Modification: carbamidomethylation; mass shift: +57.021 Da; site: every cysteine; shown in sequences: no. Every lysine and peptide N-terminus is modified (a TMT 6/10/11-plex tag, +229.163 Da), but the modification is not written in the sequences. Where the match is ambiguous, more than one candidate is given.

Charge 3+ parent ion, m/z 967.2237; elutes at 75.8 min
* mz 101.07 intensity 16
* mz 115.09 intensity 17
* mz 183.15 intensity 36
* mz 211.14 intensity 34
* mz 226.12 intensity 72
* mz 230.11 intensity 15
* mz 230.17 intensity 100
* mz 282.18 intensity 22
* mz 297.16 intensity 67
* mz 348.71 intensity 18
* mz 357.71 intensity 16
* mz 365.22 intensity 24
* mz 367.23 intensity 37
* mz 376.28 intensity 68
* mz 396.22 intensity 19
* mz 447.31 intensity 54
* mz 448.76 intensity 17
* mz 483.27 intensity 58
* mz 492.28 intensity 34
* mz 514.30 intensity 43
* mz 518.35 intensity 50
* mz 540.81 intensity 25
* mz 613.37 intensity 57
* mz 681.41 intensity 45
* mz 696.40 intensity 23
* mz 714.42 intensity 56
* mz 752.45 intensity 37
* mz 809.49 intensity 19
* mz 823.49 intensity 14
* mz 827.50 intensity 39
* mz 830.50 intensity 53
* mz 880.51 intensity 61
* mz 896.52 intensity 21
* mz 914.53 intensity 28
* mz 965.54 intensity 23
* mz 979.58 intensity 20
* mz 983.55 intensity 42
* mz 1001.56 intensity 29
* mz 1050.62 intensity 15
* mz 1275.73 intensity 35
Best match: HFVTISSPLATQIPQAVGAAYAAK (0.99)
Monoisotopic mass: 2898.6373 Da
Matched intensity: 88%
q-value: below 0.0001
Protein: 2-oxoisovalerate dehydrogenase subunit alpha, mitochondrial (Bckdha, P50136)
Location: 198-221
Organism: Mus musculus
Measured neutral mass: 2898.649 Da
Interpreted peaks:
* 101.07 = imm Q
* 183.15 = PL-CO internal
* 211.14 = PL internal
* 226.12 = PQ internal
* 230.11 = TQ internal
* 230.17 = intact tag
* 282.18 = PLA internal
* 297.16 = PQA internal
* 348.71 = b4-H2O 2+
* 357.71 = b4 2+
* 367.23 = b1
* 376.28 = y1
* 396.22 = PQAV internal
* 447.31 = y2
* 448.76 = b6-H2O 2+
* 492.28 = b7-H2O 2+
* 514.30 = b2
* 518.35 = y3
* 540.81 = b8-H2O 2+
* 613.37 = b3
* 681.41 = y4
* 696.40 = b4-H2O
* 714.42 = b4
* 752.45 = y5
* 809.49 = b5-H2O
* 823.49 = y6
* 827.50 = b5
* 880.51 = y7
* 896.52 = b6-H2O
* 914.53 = b6
* 979.58 = y8
* 983.55 = b7-H2O
* 1001.56 = b7
* 1050.62 = y9
* 1275.73 = y11

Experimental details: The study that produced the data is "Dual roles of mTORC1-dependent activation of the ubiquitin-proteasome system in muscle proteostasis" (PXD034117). The sample was prepared from Mus musculus. Experimental condition: material: skeletal muscle. The peptides result from digestion with trypsin. Instrument used: Q Exactive HF.